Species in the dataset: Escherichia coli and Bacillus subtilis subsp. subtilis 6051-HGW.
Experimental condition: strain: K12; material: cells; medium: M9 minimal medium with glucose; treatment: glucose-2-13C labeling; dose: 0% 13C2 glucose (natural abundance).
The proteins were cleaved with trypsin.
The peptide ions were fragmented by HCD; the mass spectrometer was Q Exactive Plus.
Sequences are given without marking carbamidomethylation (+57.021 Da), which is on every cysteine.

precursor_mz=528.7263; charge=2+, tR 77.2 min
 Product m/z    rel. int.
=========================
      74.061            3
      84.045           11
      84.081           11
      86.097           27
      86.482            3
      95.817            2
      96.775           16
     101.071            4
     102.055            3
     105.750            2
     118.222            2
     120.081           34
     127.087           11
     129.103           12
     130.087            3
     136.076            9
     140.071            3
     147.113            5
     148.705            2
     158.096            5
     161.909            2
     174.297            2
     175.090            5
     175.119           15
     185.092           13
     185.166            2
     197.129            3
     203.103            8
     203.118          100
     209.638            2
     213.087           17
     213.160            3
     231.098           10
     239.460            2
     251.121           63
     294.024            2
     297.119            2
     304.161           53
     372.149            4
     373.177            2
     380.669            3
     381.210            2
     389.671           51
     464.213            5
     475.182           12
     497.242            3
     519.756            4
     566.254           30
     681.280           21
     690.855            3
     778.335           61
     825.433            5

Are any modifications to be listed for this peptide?
None to report.

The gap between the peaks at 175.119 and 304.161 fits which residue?
Gap 129.042: glutamate (E), residue mass 129.043.

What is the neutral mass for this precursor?
Neutral mass = 2 × (m/z − 1.00728) = 1055.438 Da.

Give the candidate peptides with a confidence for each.
FMPDFDER
Confidence: 99%

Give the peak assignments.
E-H2O immonium (84.045), E immonium (102.055), F immonium (120.081), y1+ (175.119), int. PD-CO (185.092), int. PD (213.087), a2+ (251.121), y2+ (304.161), y6-H2O++ (380.669), y6++ (389.671), int. PDFD (475.182), y4+ (566.254), y5+ (681.280), y6+ (778.335)